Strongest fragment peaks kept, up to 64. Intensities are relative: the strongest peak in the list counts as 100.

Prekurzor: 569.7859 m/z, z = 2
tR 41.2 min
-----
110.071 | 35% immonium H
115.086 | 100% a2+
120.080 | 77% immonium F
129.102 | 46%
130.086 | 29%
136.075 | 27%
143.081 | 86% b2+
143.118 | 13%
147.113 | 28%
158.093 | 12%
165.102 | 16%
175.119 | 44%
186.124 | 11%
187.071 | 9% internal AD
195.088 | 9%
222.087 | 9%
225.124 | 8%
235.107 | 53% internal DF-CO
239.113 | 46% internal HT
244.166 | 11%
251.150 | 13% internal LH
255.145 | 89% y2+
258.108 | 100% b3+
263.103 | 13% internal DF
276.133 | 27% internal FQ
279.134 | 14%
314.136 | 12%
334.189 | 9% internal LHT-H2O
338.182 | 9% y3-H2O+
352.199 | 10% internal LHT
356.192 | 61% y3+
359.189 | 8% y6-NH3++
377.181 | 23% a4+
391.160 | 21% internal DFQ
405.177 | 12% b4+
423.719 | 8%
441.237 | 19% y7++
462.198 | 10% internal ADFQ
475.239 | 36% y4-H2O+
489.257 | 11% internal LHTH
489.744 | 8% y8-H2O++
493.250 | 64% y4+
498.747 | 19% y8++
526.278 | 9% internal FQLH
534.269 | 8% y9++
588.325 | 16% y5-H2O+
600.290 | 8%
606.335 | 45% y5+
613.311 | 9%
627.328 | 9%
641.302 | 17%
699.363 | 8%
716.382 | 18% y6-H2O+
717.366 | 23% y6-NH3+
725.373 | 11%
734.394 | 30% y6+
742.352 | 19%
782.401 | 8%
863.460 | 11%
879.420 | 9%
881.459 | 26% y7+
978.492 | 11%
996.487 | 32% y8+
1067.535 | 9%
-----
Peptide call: AADFQLHTHV (near certain, 99%)
Formula: C51H75N15O15
Calculated monoisotopic mass: 1137.5567 Da
Error: +0.5 ppm
Intensity explained: 73%
Bond coverage: 8 of 9
Protein match: Non-selective voltage-gated ion channel VDAC3 (VDAC3, Q9Y277)
Residues: 175-184
Protein's organism: Homo sapiens
Neutral mass: 1137.557 Da

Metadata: The origin of the sample is Homo sapiens. Recorded for this sample: clinical group: histologically normal; time: adult; material: platelets; extract: SDS-PAGE gel protein fractionation; method: gel fractionation, LTQ Orbitrap Elite; fraction: 19. Fragmentation was done with HCD.